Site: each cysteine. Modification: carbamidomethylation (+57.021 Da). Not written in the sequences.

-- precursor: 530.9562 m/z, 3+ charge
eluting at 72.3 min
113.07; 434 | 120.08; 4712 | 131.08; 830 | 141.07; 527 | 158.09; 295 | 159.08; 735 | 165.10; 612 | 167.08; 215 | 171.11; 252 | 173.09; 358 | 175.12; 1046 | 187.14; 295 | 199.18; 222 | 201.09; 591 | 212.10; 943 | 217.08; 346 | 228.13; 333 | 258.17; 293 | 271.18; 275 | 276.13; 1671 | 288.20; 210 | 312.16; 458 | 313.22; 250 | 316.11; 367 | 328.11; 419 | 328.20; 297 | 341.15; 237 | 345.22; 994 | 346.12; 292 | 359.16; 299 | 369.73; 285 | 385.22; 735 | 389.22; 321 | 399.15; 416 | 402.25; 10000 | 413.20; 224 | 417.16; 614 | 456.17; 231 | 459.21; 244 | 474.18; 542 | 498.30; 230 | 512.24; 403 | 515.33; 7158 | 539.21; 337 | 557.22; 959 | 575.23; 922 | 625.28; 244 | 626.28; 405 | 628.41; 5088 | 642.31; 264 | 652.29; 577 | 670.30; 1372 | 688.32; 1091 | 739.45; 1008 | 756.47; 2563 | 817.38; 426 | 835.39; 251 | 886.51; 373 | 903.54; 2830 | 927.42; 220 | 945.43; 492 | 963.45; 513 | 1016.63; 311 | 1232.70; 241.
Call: GTAEDTIFQLLGGLR [99%]
Elemental formula: C70H115N19O23; Monoisotopic mass: 1589.8413 Da; Error: +3.4 ppm; Intensity explained: 90%; Backbone bonds with an ion: 12 of 14; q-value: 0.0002; From protein: Inosine-5'-monophosphate dehydrogenase (guaB, B0MGB3); Protein positions: 421-435; Species: Anaerostipes caccae; Measured neutral mass: 1589.847 Da
Peak identities:
113.07; 434 = unassigned | 120.08; 4712 = imm F | 131.08; 830 = a2 | 141.07; 527 = b2-H2O | 158.09; 295 = y1-NH3 | 159.08; 735 = b2 | 165.10; 612 = unassigned | 167.08; 215 = unassigned | 171.11; 252 = LG internal | 173.09; 358 = TA internal | 175.12; 1046 = y1 | 187.14; 295 = unassigned | 199.18; 222 = unassigned | 201.09; 591 = AE internal | 212.10; 943 = b3-H2O | 217.08; 346 = DT internal | 228.13; 333 = LGG internal | 258.17; 293 = y5(2+) | 271.18; 275 = y2-NH3 | 276.13; 1671 = FQ internal | 288.20; 210 = y2 | 312.16; 458 = unassigned | 313.22; 250 = unassigned | 316.11; 367 = AED internal | 328.11; 419 = EDT-H2O internal | 328.20; 297 = y3-NH3 | 341.15; 237 = b4-H2O | 345.22; 994 = y3 | 346.12; 292 = EDT internal | 359.16; 299 = b4 | 369.73; 285 = unassigned | 385.22; 735 = y4-NH3 | 389.22; 321 = IFQ internal | 399.15; 416 = unassigned | 402.25; 10000 = y4 | 413.20; 224 = unassigned | 417.16; 614 = TAED internal | 456.17; 231 = b5-H2O | 459.21; 244 = EDTI internal | 474.18; 542 = b5 | 498.30; 230 = y5-NH3 | 512.24; 403 = unassigned | 515.33; 7158 = y5 | 539.21; 337 = unassigned | 557.22; 959 = b6-H2O | 575.23; 922 = b6 | 625.28; 244 = unassigned | 626.28; 405 = unassigned | 628.41; 5088 = y6 | 642.31; 264 = unassigned | 652.29; 577 = unassigned | 670.30; 1372 = b7-H2O | 688.32; 1091 = b7 | 739.45; 1008 = y7-NH3 | 756.47; 2563 = y7 | 817.38; 426 = b8-H2O | 835.39; 251 = b8 | 886.51; 373 = y8-NH3 | 903.54; 2830 = y8 | 927.42; 220 = unassigned | 945.43; 492 = b9-H2O | 963.45; 513 = b9 | 1016.63; 311 = y9 | 1232.70; 241 = y11.

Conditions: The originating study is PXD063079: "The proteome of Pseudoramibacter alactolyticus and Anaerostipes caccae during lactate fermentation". Organisms in this study: Anaerostipes caccae and Pseudoramibacter alactolyticus. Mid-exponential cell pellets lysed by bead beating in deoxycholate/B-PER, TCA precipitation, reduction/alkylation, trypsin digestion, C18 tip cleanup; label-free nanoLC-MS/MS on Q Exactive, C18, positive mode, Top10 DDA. Experimental condition: material: cells; time: mid-exponential phase. Digest: trypsin. The instrument in this experiment was Q Exactive; ions were fragmented by HCD.